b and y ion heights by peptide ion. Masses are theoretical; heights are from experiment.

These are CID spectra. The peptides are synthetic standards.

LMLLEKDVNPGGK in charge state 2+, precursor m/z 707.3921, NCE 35
245.132(120) [b2]; 261.156(80) [y3];
343.677(20) [y7^2]; 358.216(1000) [b3];
407.725(110) [y8^2]; 471.300(70) [b4];
472.251(50) [y5]; 528.788(130) [y10^2];
571.320(20) [y6]; 577.318(40) [b10^2];
585.330(490) [y11^2]; 600.343(100) [b5];
605.829(30) [b11^2]; 634.339(40) [b12^2];
650.850(160) [y12^2]; 686.347(70) [y7];
728.438(20) [b6]; 814.442(230) [y8];
843.464(30) [b7]; 943.484(350) [y9];
1056.576(950) [b9]; 1153.629(70) [b10];
1169.652(100) [y11]; 1210.650(20) [b11];
1267.672(50) [b12]

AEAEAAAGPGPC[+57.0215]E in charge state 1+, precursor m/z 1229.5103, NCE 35
405.144(110) [y3]; 462.165(30) [y4];
559.218(860) [y5]; 614.278(20) [b7];
616.240(1000) [y6]; 671.299(20) [b8];
687.277(360) [y7]; 758.314(140) [y8];
825.374(90) [b10]; 829.351(90) [y9];
922.427(10) [b11]; 958.393(50) [y10];
1029.431(70) [y11]; 1082.457(170) [b12]

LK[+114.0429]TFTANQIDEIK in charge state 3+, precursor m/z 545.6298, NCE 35
260.197(160) [y2]; 302.676(10) [b4^2];
309.179(20) [y5^2]; 353.200(50) [b5^2];
356.229(180) [b2]; 373.208(100) [y6^2];
389.239(260) [y3]; 430.230(760) [y7^2];
445.740(230) [b7^2]; 457.277(110) [b3];
465.748(170) [y8^2]; 504.266(990) [y4];
509.769(780) [b8^2]; 516.272(50) [y9^2];
566.311(260) [b9^2]; 589.806(10) [y10^2];
604.345(70) [b4]; 617.350(1000) [y5];
623.825(100) [b10^2]; 640.330(150) [y11^2];
688.346(210) [b11^2]; 705.393(200) [b5];
745.409(670) [y6]; 761.399(30) [y12^2];
776.430(510) [b6]; 859.452(290) [y7];
890.473(70) [b7]; 930.489(30) [y8];
1018.532(50) [b8]

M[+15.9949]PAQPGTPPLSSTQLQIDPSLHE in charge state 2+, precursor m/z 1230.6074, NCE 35
398.203(21) [y3]; 444.191(181) [b4];
485.235(11) [y4]; 582.288(873) [y5];
598.265(21) [b6]; 697.315(234) [y6];
699.313(266) [b7]; 810.399(96) [y7];
881.455(404) [y16^2]; 931.978(21) [y17^2];
938.458(106) [y8]; 960.489(21) [y18^2];
1006.503(32) [b10]; 1009.015(904) [y19^2];
1051.542(138) [y9]; 1073.045(309) [y20^2];
1093.535(43) [b11]; 1108.563(138) [y21^2];
1157.081(138) [b22^2]; 1179.600(43) [y10];
1180.567(255) [b12]; 1280.648(64) [y11];
1281.614(64) [b13]; 1367.680(117) [y12];
1409.673(32) [b14]; 1454.712(117) [y13];
1522.757(53) [b15]; 1567.796(21) [y14];
1650.816(43) [b16]; 1664.849(74) [y15];
1761.902(1000) [y16]; 1763.900(394) [b17];
1862.949(85) [y17]; 1878.927(266) [b18];
1919.971(21) [y18]

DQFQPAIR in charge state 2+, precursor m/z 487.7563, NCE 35
175.119(80) [y1]; 244.093(520) [b2];
288.203(30) [y2]; 359.240(20) [y3];
366.214(30) [y6^2]; 391.161(230) [b3];
430.243(20) [y7^2]; 456.293(1000) [y4];
519.220(340) [b4]; 584.352(370) [y5];
687.310(20) [b6]; 731.420(860) [y6];
800.394(130) [b7]

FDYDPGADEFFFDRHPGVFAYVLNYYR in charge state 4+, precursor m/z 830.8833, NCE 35
263.103(63) [b2]; 426.166(21) [b3];
501.246(32) [y3]; 541.193(95) [b4];
615.289(116) [y4]; 728.373(105) [y5];
731.380(53) [y12^2]; 753.997(21) [b19^3];
771.053(21) [y18^3]; 777.676(53) [b20^3];
799.909(11) [y13^2]; 814.067(21) [y19^3];
865.053(42) [b22^3]; 876.089(11) [y21^3];
877.960(32) [y14^2]; 895.096(32) [y22^3];
902.748(32) [b23^3]; 927.447(1000) [y23^3];
930.387(42) [b15^2]; 940.763(32) [b24^3];
978.913(21) [b16^2]; 990.504(53) [y7];
995.117(11) [b25^3]; 1020.143(674) [y25^3];
1058.486(232) [y26^3]; 1061.542(32) [y8];
1166.011(42) [b20^2]; 1208.610(21) [y9];
1247.542(53) [b21^2]; 1297.077(63) [b22^2]